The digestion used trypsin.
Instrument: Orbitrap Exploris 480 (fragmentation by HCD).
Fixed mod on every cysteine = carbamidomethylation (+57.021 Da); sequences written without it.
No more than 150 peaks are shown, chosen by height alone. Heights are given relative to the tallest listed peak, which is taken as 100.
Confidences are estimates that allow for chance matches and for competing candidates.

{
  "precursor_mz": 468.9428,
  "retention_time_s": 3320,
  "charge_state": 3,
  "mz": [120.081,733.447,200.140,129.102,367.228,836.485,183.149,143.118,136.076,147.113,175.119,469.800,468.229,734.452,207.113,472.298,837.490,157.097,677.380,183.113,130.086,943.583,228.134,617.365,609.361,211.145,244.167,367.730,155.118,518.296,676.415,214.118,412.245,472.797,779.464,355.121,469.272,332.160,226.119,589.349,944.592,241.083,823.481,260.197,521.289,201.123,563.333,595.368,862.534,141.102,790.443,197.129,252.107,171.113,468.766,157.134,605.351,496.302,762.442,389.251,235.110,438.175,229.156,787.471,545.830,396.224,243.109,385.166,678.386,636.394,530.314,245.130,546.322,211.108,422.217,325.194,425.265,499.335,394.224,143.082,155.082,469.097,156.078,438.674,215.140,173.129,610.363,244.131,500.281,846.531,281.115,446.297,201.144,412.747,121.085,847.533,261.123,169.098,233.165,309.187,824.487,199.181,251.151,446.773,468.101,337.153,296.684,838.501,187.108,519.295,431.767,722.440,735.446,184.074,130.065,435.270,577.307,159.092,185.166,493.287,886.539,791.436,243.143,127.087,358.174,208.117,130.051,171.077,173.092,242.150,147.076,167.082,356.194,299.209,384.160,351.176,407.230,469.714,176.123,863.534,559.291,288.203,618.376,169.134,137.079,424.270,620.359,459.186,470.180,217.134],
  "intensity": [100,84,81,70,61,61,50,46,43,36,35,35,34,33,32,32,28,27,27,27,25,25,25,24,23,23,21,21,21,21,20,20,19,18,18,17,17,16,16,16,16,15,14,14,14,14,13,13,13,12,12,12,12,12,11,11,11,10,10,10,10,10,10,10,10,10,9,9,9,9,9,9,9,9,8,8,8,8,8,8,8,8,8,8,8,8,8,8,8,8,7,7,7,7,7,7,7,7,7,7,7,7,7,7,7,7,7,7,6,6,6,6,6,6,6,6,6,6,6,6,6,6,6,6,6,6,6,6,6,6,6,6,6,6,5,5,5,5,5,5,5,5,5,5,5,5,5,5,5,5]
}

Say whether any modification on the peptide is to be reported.
Nope.

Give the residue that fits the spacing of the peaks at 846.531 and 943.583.
The difference is 97.052, which corresponds to proline (P), residue mass 97.053.

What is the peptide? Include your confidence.
* NLSFPLPHRVPK [near certain]

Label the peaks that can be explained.
imm(F) (120.081); imm(F) isotope (121.085); y1-H2O (129.102); y1-NH3 (130.086); y1 (147.113); a2 (200.140); a2 isotope (201.144); b2-NH3 (211.108); b2 (228.134); y2 (244.167); int. SFP (332.160); y6^2+ (367.228); y6^2+ isotope (367.730); y8^2+ (472.298); y8^2+ isotope (472.797); y4 (499.335); y9^2+ (545.830); b5 (559.291); y10^2+ (589.349); y5 (636.394); y6 (733.447); y6 isotope (734.452); y7 (846.531); y7 isotope (847.533); y8 (943.583); y8 isotope (944.592)

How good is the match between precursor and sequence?
Since the calculated m/z is 468.9419, the error works out to +2.0 ppm.

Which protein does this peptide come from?
60S ribosomal protein L20 (RPL20B, A0ABP0DFL9, Sporothrix epigloea), residues 147 to 158.

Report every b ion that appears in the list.
b2 and b5.

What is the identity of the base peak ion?
m/z 120.081 is due to imm(F), that is, the immonium ion of phenylalanine.